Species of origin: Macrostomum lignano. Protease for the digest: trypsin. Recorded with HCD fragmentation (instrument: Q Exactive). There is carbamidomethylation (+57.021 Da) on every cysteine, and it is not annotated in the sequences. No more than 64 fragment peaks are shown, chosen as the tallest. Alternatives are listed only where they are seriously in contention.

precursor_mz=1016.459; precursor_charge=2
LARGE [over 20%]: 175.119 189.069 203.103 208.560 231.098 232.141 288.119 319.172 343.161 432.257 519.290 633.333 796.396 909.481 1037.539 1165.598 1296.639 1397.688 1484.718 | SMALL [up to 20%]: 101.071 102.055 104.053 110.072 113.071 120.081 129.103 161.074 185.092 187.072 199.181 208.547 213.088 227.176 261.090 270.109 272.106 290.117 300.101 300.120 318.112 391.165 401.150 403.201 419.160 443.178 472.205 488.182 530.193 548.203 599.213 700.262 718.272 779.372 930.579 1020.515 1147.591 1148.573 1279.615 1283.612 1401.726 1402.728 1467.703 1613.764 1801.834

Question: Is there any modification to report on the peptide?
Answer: No, none.

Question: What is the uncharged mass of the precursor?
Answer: The neutral mass is 2030.903 Da, from (m/z − 1.00728) × 2.

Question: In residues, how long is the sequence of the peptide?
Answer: Residues: 18.

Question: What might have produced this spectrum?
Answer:
* TEGMESTMQQLYNSLSGR	99%

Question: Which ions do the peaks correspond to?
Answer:
101.071 immonium Q
102.055 immonium E
104.053 immonium M
161.074 int. GM-28
175.119 y1
187.072 int. EG
189.069 int. GM
203.103 a2
213.088 b2-18
231.098 b2
232.141 y2
261.090 int. ME
270.109 b3-18
288.119 b3
300.101 int. EGM-18
318.112 int. EGM
319.172 y3
391.165 a4
401.150 b4-18
419.160 b4
432.257 y4
519.290 y5
530.193 b5-18
548.203 b5
633.333 y6
718.272 b7-18
779.372 y7-17
796.396 y7
909.481 y8
1020.515 y9-17
1037.539 y9
1147.591 y10-18
1148.573 y10-17
1165.598 y10
1279.615 y11-17
1296.639 y11
1397.688 y12
1467.703 y13-17
1484.718 y13
1613.764 y14
1801.834 y16

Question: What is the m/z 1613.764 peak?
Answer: At m/z 1613.764 the ion is y14, which denotes the last 14 residues (ESTMQQLYNSLSGR), charge 1+.